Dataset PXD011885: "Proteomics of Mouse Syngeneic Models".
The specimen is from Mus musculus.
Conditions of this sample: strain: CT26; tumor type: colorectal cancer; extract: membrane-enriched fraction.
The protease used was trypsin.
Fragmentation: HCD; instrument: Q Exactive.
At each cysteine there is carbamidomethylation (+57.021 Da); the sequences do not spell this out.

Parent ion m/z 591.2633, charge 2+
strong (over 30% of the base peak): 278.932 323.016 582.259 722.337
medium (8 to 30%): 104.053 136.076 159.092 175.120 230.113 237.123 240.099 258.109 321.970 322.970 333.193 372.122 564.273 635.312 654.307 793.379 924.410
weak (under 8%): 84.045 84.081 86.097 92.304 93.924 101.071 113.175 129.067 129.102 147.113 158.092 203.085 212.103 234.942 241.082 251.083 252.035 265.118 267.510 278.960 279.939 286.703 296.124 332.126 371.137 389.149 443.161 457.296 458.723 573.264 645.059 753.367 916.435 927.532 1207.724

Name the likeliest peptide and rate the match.
QEMASASSSQR (0.99)

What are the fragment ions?
582.259 [precursor-H2O++] | 722.337 [y7] | 924.410 [y9] | 104.053 [imm. M] | 372.122 [b3-NH3] | 793.379 [y8] | 564.273 [y5] | 635.312 [y6] | 258.109 [b2] | 230.113 [a2] | 240.099 [b2-H2O] | 175.120 [y1] | 332.126 [internal-EMA] | 101.071 [a1] | 241.082 [b2-NH3] | 389.149 [b3] | 158.092 [y1-NH3] | 203.085 [internal-MA] | 84.045 [imm. E-H2O] | 371.137 [b3-H2O] | 443.161 [b4-NH3]

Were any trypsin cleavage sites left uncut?
The peptide contains none.